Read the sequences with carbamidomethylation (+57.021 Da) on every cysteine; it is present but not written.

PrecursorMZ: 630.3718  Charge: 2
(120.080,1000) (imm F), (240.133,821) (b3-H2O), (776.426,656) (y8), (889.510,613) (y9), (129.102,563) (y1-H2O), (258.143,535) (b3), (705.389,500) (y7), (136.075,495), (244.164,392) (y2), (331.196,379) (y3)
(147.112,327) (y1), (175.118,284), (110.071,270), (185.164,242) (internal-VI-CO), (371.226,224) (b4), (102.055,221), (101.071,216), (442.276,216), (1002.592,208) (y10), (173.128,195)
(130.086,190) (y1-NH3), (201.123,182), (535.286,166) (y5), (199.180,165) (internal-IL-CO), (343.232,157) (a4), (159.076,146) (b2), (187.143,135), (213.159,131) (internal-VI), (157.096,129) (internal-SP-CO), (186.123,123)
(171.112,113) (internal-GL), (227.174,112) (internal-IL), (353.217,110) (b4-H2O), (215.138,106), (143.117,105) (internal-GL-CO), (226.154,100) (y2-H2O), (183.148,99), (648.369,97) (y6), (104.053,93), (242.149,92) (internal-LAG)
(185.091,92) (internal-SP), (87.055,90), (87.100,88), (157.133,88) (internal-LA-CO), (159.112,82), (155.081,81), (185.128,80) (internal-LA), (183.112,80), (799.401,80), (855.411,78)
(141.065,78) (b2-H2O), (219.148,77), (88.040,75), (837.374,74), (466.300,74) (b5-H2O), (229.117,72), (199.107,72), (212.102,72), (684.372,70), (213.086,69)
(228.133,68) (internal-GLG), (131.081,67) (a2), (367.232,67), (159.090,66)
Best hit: ASVILAGLGFSPK (prob. 99%)
Mods: none | Molecular formula: C59H98N14O16 | Bonds covered: 10 of 12 | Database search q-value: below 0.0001 | Source protein: ATP-binding cassette sub-family F member 3 (ABCF3, A0A671TF75) | Residues: 250-262 | Neutral mass: 1258.729 Da | Order not fixed by the main ion series: A1-S2, G9-F10

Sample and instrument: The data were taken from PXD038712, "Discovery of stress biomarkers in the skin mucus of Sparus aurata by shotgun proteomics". Sample: Sparus aurata. Recorded for this sample: material: skin mucus; treatment: hypoxia. The digestion used trypsin. Note that the instrument was Q Exactive.